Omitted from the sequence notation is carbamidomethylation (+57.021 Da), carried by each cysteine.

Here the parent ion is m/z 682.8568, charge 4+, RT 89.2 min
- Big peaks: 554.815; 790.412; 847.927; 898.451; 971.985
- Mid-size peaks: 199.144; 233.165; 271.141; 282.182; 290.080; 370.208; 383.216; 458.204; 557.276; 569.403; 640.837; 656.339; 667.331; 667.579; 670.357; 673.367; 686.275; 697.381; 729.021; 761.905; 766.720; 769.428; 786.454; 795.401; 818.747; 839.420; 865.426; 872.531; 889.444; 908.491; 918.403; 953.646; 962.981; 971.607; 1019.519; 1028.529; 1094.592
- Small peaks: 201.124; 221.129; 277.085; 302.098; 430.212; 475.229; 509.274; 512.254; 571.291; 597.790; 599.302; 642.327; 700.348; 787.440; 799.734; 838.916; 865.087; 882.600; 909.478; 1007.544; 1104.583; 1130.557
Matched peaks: y3 at 383.216, y4 at 512.254, y9^2+ at 554.815, y11^2+ at 640.837, y12^2+ at 697.381, y13^2+ at 761.905, y14^2+ at 790.412, y15^2+ at 847.927, y16^2+ at 898.451, y16^3+ at 599.302, y17^2+ at 971.985, y18^2+ at 1028.529, b2 at 199.144, b4 at 370.208, b7 at 673.367, b8 at 786.454, y15-H2O^2+ at 838.916, y15-NH3^2+ at 839.420, y16-H2O^2+ at 889.444, y17-H2O^2+ at 962.981, y18-H2O^2+ at 1019.519, b6-NH3 at 509.274, b7-NH3 at 656.339, b8-NH3 at 769.428, int(VGN) at 271.141, int(N[Deamidated]GE) at 302.098
Candidates:
1. VVGNVGFIFTN[Deamidated]GELGDIRDVIEAHR: firm
Molecular formula: C121H190N34O38
Precursor error: +0.0 ppm
Species: Ectocarpus siliculosus
Order not shown by the fragments: G3-N4, V5-F7, G15-D16, I17-I21, A23-R25

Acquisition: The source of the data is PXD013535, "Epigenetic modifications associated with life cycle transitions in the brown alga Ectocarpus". The sample derives from Ectocarpus siliculosus. Experimental condition: strain: Ec32; material: histones from isolated nuclei; extract: acid-extracted histones, SDS-PAGE gel band, protease digest. Enzyme: trypsin. Spectra were acquired by HCD fragmentation; the instrument was Q Exactive HF-X.